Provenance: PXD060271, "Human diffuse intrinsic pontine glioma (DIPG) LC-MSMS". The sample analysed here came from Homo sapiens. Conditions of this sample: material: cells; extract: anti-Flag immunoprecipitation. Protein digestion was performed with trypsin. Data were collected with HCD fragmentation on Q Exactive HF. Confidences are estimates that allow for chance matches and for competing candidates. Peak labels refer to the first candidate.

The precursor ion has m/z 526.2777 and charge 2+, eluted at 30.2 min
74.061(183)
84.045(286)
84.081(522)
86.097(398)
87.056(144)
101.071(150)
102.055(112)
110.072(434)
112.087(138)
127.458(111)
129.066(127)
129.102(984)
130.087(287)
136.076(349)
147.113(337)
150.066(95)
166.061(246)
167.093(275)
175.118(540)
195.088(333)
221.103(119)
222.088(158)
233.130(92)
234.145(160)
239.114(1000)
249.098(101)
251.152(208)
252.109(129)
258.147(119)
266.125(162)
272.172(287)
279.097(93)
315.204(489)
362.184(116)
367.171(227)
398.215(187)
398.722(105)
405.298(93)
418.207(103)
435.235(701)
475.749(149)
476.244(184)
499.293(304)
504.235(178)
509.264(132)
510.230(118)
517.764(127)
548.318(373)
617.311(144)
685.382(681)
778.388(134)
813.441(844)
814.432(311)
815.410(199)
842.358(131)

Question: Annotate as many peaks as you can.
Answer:
y1 +R	175.118
y3 +PY	435.235
y4 +I	548.318
y5 +H	685.382
y6 +Q	813.441
y7^2 +H	475.749
b2 +TH	239.114
b3 +Q	367.171
b4 +H	504.235
b5 +I	617.311
y3-NH3	418.207
b2-H2O	221.103
a1	74.061
precursor-NH3^2	517.764
int HI	251.152
int HQ	266.125
immonium Q-NH3	84.045
immonium L/I	86.097
immonium Q	101.071
immonium H	110.072
immonium R-NH3	112.087
immonium Y	136.076

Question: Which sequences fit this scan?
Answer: THQHIPYR (99%)

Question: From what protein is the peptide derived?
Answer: Casein kinase I isoform delta (CSNK1D, P48730), residues 161 to 168 (shared; other genes: 1).

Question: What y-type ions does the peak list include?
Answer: y1, y3, y4, y5, y6 and y7.

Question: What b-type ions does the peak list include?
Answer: b2, b3, b4 and b5.